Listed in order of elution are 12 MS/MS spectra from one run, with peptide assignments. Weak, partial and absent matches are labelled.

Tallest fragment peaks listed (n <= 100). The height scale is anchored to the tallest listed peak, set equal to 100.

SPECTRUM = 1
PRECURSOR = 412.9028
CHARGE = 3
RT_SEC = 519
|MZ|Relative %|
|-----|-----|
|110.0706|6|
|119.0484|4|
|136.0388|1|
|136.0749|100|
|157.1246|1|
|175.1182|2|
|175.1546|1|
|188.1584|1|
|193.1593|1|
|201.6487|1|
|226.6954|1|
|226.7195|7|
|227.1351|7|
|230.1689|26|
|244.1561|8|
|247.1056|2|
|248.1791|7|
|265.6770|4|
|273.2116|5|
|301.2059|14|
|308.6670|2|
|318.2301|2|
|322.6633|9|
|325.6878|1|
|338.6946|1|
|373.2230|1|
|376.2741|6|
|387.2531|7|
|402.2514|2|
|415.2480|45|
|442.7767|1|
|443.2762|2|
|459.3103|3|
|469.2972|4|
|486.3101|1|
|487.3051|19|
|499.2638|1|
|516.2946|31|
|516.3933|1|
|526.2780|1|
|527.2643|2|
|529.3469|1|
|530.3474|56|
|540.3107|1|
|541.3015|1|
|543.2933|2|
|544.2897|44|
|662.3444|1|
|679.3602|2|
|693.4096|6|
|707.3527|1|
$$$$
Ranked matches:
1. (+229.16)-ANEYAT(-18.01)K(+229.16), probability 90%
Formula: C50[13C]8H91N11[15N]2O16
Precursor error: -4.0 ppm
Cleavages seen: 6 of 6
Fragment assignments: 136.07 [immonium Y], 230.17 [whole tag], 265.68 [y3++], 273.21 [a1], 301.21 [b1], 338.69 [y4-NH3++], 376.27 [y1], 387.25 [a2], 415.25 [b2], 459.31 [y2], 516.29 [a3], 526.28 [b3-H2O], 527.26 [b3-NH3], 530.35 [y3], 544.29 [b3], 679.36 [a4], 693.41 [y4], 707.35 [b4]

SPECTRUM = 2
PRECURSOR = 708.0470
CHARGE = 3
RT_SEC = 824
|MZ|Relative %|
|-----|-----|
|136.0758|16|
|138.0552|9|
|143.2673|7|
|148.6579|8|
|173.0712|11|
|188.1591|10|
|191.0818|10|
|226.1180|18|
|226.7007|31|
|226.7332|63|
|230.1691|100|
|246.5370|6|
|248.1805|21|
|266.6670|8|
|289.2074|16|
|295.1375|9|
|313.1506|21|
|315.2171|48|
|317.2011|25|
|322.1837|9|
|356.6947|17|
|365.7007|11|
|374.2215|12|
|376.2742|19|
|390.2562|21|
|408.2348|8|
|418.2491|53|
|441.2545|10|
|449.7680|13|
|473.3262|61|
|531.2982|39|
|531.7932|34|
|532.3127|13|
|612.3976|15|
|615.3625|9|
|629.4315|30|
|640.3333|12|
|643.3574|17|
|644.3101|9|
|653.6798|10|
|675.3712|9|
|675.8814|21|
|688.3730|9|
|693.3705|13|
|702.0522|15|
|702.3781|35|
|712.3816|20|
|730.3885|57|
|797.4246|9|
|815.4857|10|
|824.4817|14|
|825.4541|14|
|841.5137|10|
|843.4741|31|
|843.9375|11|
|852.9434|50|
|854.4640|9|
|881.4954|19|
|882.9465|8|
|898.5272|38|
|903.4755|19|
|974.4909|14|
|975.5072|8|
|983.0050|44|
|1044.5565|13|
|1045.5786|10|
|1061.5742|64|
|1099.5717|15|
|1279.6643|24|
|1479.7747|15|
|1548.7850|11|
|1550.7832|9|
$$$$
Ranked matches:
1. (+229.16)-STPQSIW(+31.99)YGPDRPK(+229.16), probability 90%
Formula: C90[13C]8H150N22[15N]2O28
Precursor error: -3.2 ppm
Cleavages seen: 11 of 13
Fragment assignments: 136.08 [immonium Y], 226.12 [internal-PQ], 230.17 [whole tag], 289.21 [a1], 295.14 [internal-PQS-H2O], 313.15 [internal-PQS], 315.22 [y3++], 317.20 [b1], 376.27 [y1], 390.26 [a2], 418.25 [b2], 441.25 [y6-NH3++], 449.77 [y6++], 473.33 [y2], 531.30 [y7++], 531.79 [y7++ M+1], 612.40 [y3-NH3], 615.36 [a4], 629.43 [y3], 640.33 [y8++], 643.36 [b4], 644.31 [internal-PQSIW(+31.99)], 702.38 [prec-NH3+++], 712.38 [b5-H2O], 730.39 [b5], 815.49 [a6], 824.48 [y5-NH3], 841.51 [y5], 843.47 [b6], 843.94 [y12-H2O++], 852.94 [y12++], 881.50 [y6-NH3], 898.53 [y6], 903.48 [y13++], 1061.57 [prec++], 1279.66 [y8], 1479.77 [y10]

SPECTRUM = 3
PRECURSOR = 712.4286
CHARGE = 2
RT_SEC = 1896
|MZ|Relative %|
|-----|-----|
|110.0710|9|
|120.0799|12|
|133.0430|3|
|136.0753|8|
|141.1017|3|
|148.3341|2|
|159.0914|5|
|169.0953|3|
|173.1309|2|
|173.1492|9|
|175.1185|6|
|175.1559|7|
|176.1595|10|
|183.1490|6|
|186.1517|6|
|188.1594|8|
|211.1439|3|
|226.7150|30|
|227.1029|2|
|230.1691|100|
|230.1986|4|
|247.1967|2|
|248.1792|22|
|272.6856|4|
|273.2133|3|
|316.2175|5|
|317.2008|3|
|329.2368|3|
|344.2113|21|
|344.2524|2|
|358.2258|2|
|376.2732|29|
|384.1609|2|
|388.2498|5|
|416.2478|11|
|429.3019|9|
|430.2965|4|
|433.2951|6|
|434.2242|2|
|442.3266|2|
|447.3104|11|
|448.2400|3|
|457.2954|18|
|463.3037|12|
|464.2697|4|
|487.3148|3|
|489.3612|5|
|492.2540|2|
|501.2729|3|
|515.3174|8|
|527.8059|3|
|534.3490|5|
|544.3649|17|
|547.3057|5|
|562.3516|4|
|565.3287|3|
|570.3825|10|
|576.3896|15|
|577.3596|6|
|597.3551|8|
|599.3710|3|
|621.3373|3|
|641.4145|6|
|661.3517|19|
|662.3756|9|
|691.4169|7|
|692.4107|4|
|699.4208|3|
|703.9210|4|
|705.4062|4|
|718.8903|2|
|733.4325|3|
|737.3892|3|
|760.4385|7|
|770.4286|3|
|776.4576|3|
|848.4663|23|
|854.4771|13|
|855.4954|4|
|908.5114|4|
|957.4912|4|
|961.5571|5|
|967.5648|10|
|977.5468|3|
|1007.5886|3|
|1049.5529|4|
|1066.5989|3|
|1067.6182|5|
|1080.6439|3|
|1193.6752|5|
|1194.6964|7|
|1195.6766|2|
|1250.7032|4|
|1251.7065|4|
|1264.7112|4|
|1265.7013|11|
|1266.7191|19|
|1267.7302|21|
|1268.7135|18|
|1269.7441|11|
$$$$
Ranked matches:
1. (+229.16)-NILYN(+0.98)ISK(+229.16), probability 99%
Formula: C60[13C]8H112N12[15N]2O18
Precursor error: -4.3 ppm
Cleavages seen: 7 of 7
Fragment assignments: 136.08 [immonium Y], 230.17 [whole tag], 316.22 [a1], 344.21 [b1], 376.27 [y1], 429.30 [a2], 457.30 [b2], 463.30 [y2], 570.38 [b3], 576.39 [y3], 691.42 [y4], 692.41 [y4 M+1], 703.92 [prec-NH3++], 733.43 [b4], 848.47 [b5], 854.48 [y5], 961.56 [b6], 967.56 [y6], 1080.64 [y7]

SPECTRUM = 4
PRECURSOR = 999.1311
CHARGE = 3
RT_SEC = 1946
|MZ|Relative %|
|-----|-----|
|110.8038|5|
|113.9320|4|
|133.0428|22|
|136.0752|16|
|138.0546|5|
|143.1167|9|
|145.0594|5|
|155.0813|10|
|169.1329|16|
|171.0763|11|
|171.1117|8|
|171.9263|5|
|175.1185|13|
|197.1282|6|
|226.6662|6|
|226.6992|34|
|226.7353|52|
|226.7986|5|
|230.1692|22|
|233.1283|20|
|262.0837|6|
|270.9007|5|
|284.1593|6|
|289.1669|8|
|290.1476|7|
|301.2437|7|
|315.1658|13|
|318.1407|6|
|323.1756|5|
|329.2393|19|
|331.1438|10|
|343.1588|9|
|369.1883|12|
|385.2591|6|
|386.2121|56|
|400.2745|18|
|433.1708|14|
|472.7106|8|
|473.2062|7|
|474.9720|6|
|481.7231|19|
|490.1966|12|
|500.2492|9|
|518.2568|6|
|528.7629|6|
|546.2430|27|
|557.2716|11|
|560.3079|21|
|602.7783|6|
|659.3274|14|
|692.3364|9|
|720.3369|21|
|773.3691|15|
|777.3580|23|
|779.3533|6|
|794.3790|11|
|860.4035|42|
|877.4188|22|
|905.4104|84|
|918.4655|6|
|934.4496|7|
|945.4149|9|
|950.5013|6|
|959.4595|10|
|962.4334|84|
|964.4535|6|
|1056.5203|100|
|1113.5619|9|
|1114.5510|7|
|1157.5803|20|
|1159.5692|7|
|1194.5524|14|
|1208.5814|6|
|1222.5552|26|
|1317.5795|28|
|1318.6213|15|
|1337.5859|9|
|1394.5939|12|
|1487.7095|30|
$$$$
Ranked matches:
1. (+229.16)-VAC(+57.02)C(+57.02)GQGPYN(+0.98)GIGLC(+57.02)TPVSNLC(+57.02)PNR isolated at M+1, probability 90%
Formula: C121[13C]4H201N36[15N]O40S4
Cleavages seen: 22 of 24
Fragment assignments: 133.04 [immonium C(cam)], 136.08 [immonium Y], 143.12 [internal-GI-CO], 155.08 [internal-GP], 169.13 [internal-PV-CO], 171.11 [internal-GI], 175.12 [y1], 197.13 [internal-PV], 230.17 [whole tag], 262.08 [internal-C(+57.02)T], 284.16 [internal-PVS], 289.17 [y2], 301.24 [a1], 315.17 [internal-SNL], 318.14 [internal-GPY], 329.24 [b1], 331.14 [internal-GLC(+57.02)], 343.16 [internal-N(+0.98)GIG], 369.19 [y3-NH3], 386.21 [y3], 400.27 [b2], 433.17 [internal-GPYN(+0.98)], 528.76 [y9++], 546.24 [y4], 560.31 [b3], 659.33 [y5], 692.34 [a4], 720.34 [b4], 773.37 [y6], 777.36 [b5], 860.40 [y7], 877.42 [a6], 905.41 [b6], 934.45 [a7], 945.41 [b7-NH3], 959.46 [y8], 962.43 [b7], 1056.52 [y9], 1157.58 [y10], 1194.55 [a9], 1222.56 [b9], 1317.58 [y11], 1337.59 [b10], 1394.59 [b11], 1487.71 [y13]

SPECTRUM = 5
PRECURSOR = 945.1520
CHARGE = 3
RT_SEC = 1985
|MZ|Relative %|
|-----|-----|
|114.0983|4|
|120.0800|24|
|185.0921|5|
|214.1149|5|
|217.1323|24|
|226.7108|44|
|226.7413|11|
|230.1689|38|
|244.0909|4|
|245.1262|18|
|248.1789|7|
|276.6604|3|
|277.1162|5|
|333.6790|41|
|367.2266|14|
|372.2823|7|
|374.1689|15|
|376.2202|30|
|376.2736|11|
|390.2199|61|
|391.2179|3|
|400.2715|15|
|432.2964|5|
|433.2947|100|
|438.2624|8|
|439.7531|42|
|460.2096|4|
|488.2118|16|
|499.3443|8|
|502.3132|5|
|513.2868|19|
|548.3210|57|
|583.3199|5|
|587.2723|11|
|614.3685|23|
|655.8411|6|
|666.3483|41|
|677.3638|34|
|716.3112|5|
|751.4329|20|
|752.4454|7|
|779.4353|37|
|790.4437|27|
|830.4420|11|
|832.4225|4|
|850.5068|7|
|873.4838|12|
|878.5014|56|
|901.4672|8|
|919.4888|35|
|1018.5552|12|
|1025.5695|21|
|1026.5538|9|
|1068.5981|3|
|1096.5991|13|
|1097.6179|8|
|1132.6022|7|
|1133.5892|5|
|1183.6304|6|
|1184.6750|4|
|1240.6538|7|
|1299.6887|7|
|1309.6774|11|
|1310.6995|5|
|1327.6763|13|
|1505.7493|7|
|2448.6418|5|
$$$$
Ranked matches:
1. (+229.16)-HAGGNIVFASGSPFENVELEN(+0.98)GK(+229.16) isolated at M+1, probability 90%
Formula: C120[13C]8H196N30[15N]2O40
Cleavages seen: 19 of 22
Fragment assignments: 120.08 [immonium F], 185.09 [internal-SP], 214.11 [internal-NV], 217.13 [internal-PF-CO], 230.17 [whole tag], 244.09 [internal-EN], 245.13 [internal-PF], 276.66 [b4++], 277.12 [internal-FE], 333.68 [b5++], 367.23 [b1], 374.17 [internal-PFE], 376.27 [y1], 390.22 [b6++], 433.29 [y2], 438.26 [b2], 439.75 [b7++], 488.21 [internal-PFEN], 513.29 [b8++], 548.32 [y3], 583.32 [b10-H2O++], 587.27 [internal-PFENV], 655.84 [b12-NH3++], 666.35 [b5], 677.36 [y4], 716.31 [internal-PFENVE], 751.43 [a6], 752.45 [a6 M+1], 779.44 [b6], 790.44 [y5], 850.51 [a7], 878.50 [b7], 901.47 [y6-H2O], 919.49 [y6], 1018.56 [y7], 1025.57 [b8], 1068.60 [a9], 1096.60 [b9], 1097.62 [b9 M+1], 1132.60 [y8], 1133.59 [y8 M+1], 1183.63 [b10], 1240.65 [b11], 1299.69 [a12], 1309.68 [b12-H2O], 1310.70 [b12-H2O M+1], 1327.68 [b12], 1505.75 [y11]

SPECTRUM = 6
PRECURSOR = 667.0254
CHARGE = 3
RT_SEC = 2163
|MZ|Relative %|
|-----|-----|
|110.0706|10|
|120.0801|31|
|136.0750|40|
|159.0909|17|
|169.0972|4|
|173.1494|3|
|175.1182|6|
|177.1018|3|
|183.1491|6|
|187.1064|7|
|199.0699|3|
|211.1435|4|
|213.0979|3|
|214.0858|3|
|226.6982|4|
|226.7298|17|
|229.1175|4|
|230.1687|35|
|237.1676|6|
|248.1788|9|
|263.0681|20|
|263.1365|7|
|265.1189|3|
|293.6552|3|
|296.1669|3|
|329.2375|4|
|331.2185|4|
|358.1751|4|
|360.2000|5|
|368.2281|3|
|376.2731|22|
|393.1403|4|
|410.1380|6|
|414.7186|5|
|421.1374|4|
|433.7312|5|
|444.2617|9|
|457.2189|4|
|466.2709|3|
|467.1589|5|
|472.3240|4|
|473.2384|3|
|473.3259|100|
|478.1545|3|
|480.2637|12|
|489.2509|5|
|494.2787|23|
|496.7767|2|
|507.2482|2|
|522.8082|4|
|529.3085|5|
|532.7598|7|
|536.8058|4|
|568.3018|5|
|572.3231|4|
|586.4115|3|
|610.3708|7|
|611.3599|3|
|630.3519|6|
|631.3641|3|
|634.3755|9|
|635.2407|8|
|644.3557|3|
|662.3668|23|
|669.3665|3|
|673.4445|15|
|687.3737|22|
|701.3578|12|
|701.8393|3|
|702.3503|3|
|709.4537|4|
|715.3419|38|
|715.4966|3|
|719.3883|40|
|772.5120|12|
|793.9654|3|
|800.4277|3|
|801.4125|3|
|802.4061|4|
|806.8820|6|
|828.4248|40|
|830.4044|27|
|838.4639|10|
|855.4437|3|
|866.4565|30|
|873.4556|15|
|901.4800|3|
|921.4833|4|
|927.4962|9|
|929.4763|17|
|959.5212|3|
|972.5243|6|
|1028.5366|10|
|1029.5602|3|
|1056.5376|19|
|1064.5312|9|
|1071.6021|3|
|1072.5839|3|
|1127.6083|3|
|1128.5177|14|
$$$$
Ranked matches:
1. MLLDAGGGIVVTNDGNAILR, probability 50%
2. (+229.16)-TSPFTTPTSAFLRMGR, probability 15%
3. something else, probability 35%
Fragment assignments (best match): 175.12 [y1], 472.32 [y4], 473.24 [b4], 662.37 [y13-H2O++], 715.34 [b8], 719.39 [y15-H2O++], 800.43 [a9], 828.42 [b9], 855.44 [y8-NH3], 927.50 [b10], 1072.58 [y10], 1127.61 [b12]

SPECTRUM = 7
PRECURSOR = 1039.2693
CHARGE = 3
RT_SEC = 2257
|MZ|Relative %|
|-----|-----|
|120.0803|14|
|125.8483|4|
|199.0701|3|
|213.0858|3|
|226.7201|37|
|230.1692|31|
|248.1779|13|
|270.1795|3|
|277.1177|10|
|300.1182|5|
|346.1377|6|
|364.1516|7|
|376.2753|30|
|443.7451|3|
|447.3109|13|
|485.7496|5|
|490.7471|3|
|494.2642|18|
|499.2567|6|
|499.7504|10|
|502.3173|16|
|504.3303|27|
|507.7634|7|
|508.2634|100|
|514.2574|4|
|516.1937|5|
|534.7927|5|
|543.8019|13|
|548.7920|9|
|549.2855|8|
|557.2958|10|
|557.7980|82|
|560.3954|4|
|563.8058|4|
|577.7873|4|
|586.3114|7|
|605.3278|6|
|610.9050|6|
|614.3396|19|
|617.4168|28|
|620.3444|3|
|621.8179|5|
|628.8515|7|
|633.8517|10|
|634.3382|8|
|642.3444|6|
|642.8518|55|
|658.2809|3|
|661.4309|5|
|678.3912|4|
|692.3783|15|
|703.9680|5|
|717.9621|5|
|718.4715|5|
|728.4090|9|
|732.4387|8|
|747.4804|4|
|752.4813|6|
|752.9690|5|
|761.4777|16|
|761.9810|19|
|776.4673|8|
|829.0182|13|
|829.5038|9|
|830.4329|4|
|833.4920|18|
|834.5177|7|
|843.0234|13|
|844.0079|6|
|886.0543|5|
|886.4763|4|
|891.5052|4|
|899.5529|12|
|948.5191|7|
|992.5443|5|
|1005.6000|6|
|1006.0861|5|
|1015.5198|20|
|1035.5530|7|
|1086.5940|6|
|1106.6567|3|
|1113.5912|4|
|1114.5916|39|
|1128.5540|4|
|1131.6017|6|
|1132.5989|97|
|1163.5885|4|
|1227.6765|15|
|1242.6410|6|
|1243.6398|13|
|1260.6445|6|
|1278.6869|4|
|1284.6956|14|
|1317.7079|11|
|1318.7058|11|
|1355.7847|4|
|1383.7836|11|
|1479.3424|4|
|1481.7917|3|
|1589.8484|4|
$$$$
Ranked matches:
1. (+229.16)-K(+229.16)K(+229.16)FETLSYLPDLTDSELAK(+229.16) isolated at M+1, probability 90%
Formula: C132[13C]16H240N26[15N]4O41
Cleavages seen: 13 of 18
Fragment assignments: 120.08 [immonium F], 230.17 [whole tag], 376.28 [y1], 447.31 [y2], 560.40 [y3], 610.91 [b4++], 661.43 [b5++], 717.96 [b6++], 718.47 [b6++ M+1], 752.48 [b7-H2O++], 752.97 [b7-NH3++], 761.48 [b7++], 761.98 [b7++ M+1], 776.47 [y5], 834.52 [b8-NH3++], 843.02 [b8++], 891.51 [y6], 899.55 [b9++], 992.54 [y7], 1005.60 [b11++], 1006.09 [b11++ M+1], 1317.71 [y10], 1318.71 [y10 M+1]

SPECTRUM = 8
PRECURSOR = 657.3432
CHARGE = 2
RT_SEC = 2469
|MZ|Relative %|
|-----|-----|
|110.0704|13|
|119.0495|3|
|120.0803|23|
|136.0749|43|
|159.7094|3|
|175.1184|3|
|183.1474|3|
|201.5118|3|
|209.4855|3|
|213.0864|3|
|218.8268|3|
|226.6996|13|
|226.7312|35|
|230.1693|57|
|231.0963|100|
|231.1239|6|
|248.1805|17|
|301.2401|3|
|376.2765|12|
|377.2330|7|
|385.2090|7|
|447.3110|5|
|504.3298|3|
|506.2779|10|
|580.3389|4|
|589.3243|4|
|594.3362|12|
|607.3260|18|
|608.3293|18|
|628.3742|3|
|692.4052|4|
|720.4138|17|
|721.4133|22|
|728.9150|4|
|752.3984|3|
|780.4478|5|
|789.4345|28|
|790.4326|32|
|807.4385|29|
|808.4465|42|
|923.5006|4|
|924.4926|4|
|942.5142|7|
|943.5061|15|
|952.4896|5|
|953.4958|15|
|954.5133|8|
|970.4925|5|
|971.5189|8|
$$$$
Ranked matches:
1. (+229.16)-FETLSYLPD, probability 99%
Formula: C59[13C]4H93N10[15N]O19
Precursor error: -2.7 ppm
Cleavages seen: 7 of 8
Fragment assignments: 120.08 [immonium F], 136.07 [immonium Y], 213.09 [y2-H2O], 230.17 [whole tag], 231.10 [y2], 377.23 [b1], 506.28 [b2], 607.33 [b3], 692.41 [a4], 720.41 [b4], 789.43 [b5-H2O], 807.44 [b5], 942.51 [a6], 952.49 [b6-H2O], 970.49 [b6]

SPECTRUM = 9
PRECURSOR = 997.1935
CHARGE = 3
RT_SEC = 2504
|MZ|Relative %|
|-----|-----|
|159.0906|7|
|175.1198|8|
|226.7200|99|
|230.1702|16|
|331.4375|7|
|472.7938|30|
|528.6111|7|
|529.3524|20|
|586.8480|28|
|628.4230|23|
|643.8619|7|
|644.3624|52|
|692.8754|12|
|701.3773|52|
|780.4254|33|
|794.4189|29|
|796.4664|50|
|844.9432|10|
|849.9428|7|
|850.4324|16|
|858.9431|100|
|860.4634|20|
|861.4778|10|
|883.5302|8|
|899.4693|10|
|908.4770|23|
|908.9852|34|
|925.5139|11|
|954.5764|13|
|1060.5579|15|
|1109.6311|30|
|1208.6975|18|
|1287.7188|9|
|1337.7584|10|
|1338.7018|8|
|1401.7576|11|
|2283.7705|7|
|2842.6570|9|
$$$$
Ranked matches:
1. (+229.16)-LK(+229.16)EDLDDNWEVLAEPIQTVM(+15.99)R isolated at M+1, probability 98%
Formula: C126[13C]8H216N30[15N]2O42S
Cleavages seen: 9 of 20
Fragment assignments: 159.09 [immonium W], 175.12 [y1], 230.17 [whole tag], 472.79 [b4++], 586.85 [b6++], 644.36 [b7++], 692.88 [b8-NH3++], 701.38 [b8++], 794.42 [b9++], 796.47 [y7-CH4SO], 849.94 [b10-H2O++], 850.43 [b10-NH3++], 858.94 [b10++], 860.46 [y7], 861.48 [y7 M+1], 899.47 [b11-H2O++], 908.48 [b11++], 908.99 [b11++ M+1], 925.51 [y8-CH4SO], 1109.63 [y10-CH4SO], 1208.70 [y11-CH4SO], 1287.72 [b7], 1401.76 [b8]

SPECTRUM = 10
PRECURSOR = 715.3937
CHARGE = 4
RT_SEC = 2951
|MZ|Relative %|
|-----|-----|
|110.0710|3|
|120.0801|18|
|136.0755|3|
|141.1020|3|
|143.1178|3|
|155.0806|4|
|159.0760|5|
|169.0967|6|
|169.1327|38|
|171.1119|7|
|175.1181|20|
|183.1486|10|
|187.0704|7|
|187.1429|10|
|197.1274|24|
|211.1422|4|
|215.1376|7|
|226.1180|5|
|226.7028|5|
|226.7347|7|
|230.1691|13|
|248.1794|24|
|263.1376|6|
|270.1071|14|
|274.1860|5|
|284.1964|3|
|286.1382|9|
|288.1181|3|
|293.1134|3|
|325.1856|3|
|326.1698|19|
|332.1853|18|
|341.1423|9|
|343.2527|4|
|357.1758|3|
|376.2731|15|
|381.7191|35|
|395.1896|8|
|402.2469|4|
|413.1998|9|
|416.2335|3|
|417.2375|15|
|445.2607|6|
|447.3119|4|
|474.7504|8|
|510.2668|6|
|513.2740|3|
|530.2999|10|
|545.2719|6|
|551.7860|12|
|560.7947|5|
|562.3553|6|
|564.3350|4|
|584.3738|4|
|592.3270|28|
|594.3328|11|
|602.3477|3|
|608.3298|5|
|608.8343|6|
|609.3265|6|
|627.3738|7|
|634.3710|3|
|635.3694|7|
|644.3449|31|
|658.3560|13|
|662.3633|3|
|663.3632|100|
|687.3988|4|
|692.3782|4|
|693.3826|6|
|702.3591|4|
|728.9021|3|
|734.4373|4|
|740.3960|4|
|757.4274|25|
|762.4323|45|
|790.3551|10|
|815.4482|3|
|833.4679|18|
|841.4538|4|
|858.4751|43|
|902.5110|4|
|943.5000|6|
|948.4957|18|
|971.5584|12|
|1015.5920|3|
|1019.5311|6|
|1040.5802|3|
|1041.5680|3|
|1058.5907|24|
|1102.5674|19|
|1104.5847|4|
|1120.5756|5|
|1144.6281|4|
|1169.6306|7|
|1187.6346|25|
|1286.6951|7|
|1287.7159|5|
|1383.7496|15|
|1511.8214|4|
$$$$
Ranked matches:
1. (+229.16)-GASFAVADATLLGAPVESLTLNQQVR isolated at M+1, probability 99%
Formula: C123[13C]4H210N33[15N]O40
Cleavages seen: 21 of 25
Fragment assignments: 120.08 [immonium F], 141.10 [internal-AP-CO], 143.12 [internal-AV-CO], 159.08 [internal-AS], 169.10 [internal-AP], 169.13 [internal-PV-CO], 171.11 [internal-AV], 175.12 [y1], 187.07 [internal-AD], 187.14 [internal-TL-CO], 197.13 [internal-PV], 215.14 [internal-TL], 226.12 [internal-GAP], 230.17 [whole tag], 270.11 [internal-DAT-H2O], 274.19 [y2], 284.20 [internal-LLG], 286.14 [internal-VAD], 288.12 [internal-DAT], 325.19 [internal-GAPV], 326.17 [internal-PVE], 357.18 [internal-AVAD], 402.25 [y3], 413.20 [internal-PVES], 445.26 [b3], 513.27 [y4-NH3], 530.30 [y4], 564.34 [a4], 592.33 [b4], 635.37 [a5], 644.34 [y5], 663.36 [b5], 692.38 [y12++], 734.44 [a6], 740.40 [y6-NH3], 757.43 [y6], 762.43 [b6], 833.47 [b7], 841.45 [y7-NH3], 858.48 [y7], 948.50 [b8], 971.56 [y8], 1019.53 [b9], 1040.58 [y9-H2O], 1041.57 [y9-NH3], 1058.59 [y9], 1102.57 [b10-H2O], 1120.58 [b10], 1169.63 [y10-H2O], 1187.63 [y10], 1286.70 [y11], 1287.72 [y11 M+1], 1383.75 [y12], 1511.82 [y14]

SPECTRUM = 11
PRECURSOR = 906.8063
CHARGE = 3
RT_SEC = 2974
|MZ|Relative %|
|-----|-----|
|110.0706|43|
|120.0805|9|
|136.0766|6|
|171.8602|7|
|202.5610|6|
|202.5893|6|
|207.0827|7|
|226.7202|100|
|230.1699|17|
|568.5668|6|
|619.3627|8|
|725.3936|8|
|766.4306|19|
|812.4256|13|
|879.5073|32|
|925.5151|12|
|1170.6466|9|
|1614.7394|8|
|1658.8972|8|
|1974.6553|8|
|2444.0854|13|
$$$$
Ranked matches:
1. (+229.16)-IFEFLHSPDSGFSVISPENLPR isolated at M+1, probability 90%
Formula: C123[13C]4H190N29[15N]O36
Cleavages seen: 6 of 21
Fragment assignments: 110.07 [immonium H], 120.08 [immonium F], 230.17 [whole tag], 619.36 [b3], 725.39 [y6], 766.43 [b4], 812.43 [y7], 879.51 [b5], 925.52 [y8]

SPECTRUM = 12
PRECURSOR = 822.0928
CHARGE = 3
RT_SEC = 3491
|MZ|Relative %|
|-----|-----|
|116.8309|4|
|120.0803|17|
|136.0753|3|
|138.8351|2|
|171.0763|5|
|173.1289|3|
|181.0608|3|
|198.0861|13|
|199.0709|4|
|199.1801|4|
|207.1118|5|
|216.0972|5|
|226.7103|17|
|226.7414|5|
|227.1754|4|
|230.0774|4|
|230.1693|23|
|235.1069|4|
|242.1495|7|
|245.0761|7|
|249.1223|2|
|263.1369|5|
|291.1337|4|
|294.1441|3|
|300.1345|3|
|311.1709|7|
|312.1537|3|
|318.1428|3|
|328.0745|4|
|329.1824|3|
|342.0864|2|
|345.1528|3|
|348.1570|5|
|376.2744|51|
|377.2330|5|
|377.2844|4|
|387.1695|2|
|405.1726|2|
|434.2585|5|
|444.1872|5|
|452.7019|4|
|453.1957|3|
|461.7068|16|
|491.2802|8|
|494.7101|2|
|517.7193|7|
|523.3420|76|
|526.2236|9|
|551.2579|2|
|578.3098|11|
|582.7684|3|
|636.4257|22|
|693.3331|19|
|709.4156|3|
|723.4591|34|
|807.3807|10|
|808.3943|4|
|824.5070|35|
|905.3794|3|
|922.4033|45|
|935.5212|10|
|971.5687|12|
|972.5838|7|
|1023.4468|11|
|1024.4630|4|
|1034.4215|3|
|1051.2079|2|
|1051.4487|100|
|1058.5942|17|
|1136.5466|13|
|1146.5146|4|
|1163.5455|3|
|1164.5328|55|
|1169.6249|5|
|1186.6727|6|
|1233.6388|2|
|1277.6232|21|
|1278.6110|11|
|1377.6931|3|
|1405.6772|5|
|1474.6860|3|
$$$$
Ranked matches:
1. (+229.16)-FGGSDNDELLQSFTSLFK(+229.16) isolated at M+1, probability 99%
Formula: C106[13C]8H173N23[15N]2O35
Cleavages seen: 17 of 17
Protein: Fatty-acid-binding protein 1 (FAP1, Q9M1X2)
Fragment assignments: 120.08 [immonium F], 198.09 [internal-QS-H2O], 199.18 [internal-LL-CO], 207.11 [internal-SF-CO], 216.10 [internal-QS], 227.18 [internal-LL], 230.08 [internal-DN], 230.17 [whole tag], 235.11 [internal-SF], 242.15 [internal-LQ], 245.08 [internal-DE], 249.12 [internal-FT], 311.17 [internal-LQS-H2O], 329.18 [internal-LQS], 376.27 [y1], 377.23 [b1], 377.28 [y1 M+1], 434.26 [b2], 491.28 [b3], 523.34 [y2], 578.31 [b4], 636.43 [y3], 693.33 [b5], 723.46 [y4], 807.38 [b6], 808.39 [b6 M+1], 824.51 [y5], 905.38 [b7-NH3], 922.40 [b7], 971.57 [y6], 972.58 [y6 M+1], 1023.45 [a8], 1024.46 [a8 M+1], 1034.42 [b8-NH3], 1051.45 [b8], 1058.59 [y7], 1136.55 [a9], 1146.51 [b9-H2O], 1164.53 [b9], 1169.62 [y8-NH3], 1186.67 [y8], 1277.62 [b10], 1278.61 [b10 M+1], 1377.69 [a11], 1405.68 [b11], 1474.69 [b12-H2O]

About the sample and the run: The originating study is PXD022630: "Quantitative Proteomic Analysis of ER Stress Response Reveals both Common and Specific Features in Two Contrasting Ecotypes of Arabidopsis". The sample originates from Arabidopsis thaliana. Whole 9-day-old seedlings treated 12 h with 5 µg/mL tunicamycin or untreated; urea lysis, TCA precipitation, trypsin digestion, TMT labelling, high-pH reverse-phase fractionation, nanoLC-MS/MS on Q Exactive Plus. Digestion was done with trypsin. Fragmentation used: HCD.